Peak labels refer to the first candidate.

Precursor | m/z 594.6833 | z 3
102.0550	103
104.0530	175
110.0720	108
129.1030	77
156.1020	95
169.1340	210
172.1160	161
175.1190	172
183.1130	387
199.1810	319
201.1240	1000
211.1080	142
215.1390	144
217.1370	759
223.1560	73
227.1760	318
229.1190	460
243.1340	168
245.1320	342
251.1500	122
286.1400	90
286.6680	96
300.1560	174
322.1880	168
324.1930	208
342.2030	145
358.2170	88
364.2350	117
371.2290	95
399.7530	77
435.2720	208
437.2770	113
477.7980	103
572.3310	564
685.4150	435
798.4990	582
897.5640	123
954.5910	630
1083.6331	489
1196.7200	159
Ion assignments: a1 102.0550; immonium M 104.0530; immonium H 110.0720; y1 175.1190; int LL-CO 199.1810; a2 201.1240; b2-H2O 211.1080; int LE-CO 215.1390; int LM-CO 217.1370; int LH-CO 223.1560; int LL 227.1760; b2 229.1190; int LE 243.1340; int LM 245.1320; int LH 251.1500; int EGV 286.1400; y4²⁺ 286.6680; int LEG 300.1560; y2 322.1880; b3-H2O 324.1930; b3 342.2030; int LLM 358.2170; int LLH 364.2350; y6²⁺ 399.7530; y3 435.2720; b4-H2O 437.2770; y8²⁺ 477.7980; y4 572.3310; y5 685.4150; y6 798.4990; y7 897.5640; y8 954.5910; y9 1083.6331; y10 1196.7200
Peptide: EVLLMLEGVLLHIFR (99%)
Elemental formula: C84H140N20O20S
Calculated monoisotopic mass: 1781.0273 Da
Error: +0.4 ppm
Explained intensity: 90%
Protein match: Aspartate--tRNA ligase, cytoplasmic (NCU00915, Q7SFD2)
Measured neutral mass: 1781.028 Da
Order taken from the database: E1-V2, L4-M5

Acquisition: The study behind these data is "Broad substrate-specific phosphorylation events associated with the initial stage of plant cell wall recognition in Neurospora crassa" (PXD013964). The sample under study is from Neurospora crassa. Conditions of this sample: strain: FGSC 2489; genotype: wild type; medium: Vogel's salts, pre-grown on 2% sucrose; treatment: D-galacturonic acid + L-rhamnose; dose: 1 mM each; time: 2 minute. Proteins were subjected to digestion with trypsin. Run on Q Exactive.